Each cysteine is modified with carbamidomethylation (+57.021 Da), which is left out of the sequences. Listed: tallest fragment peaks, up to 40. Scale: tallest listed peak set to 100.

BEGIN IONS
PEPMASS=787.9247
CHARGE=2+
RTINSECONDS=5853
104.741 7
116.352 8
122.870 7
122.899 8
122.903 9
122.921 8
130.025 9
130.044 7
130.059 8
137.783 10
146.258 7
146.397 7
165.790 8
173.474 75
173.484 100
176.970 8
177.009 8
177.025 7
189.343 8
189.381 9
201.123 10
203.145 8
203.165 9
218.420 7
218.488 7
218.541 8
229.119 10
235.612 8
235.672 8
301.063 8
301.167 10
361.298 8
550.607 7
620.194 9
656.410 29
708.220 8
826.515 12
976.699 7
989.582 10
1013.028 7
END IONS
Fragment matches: 201.123 [a2], 229.119 [b2], 656.410 [y6], 826.515 [y8], 989.582 [y9]
Candidates, best first:
* DLLDEYGIATVPLR: strong
Molecular formula: C71H115N17O23; Calculated monoisotopic mass: 1573.8352 Da; Mass error: -0.2 ppm; Share of listed intensity explained: 14%; Bond coverage: 4 of 13; Protein's organism: Nitratidesulfovibrio vulgaris

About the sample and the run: The sample material stems from Nitratidesulfovibrio vulgaris str. Hildenborough. Sample details: strain: Hildenborough DSM 644; material: whole cell pellet; treatment: no sulfamethoxazole; dose: 0 µM; medium: hydrogen, acetate, sulfate; time: day 31, late stationary phase; extract: tryptic digest of crude extract. The proteins underwent trypsin digestion. Data were collected with HCD fragmentation on Orbitrap Fusion.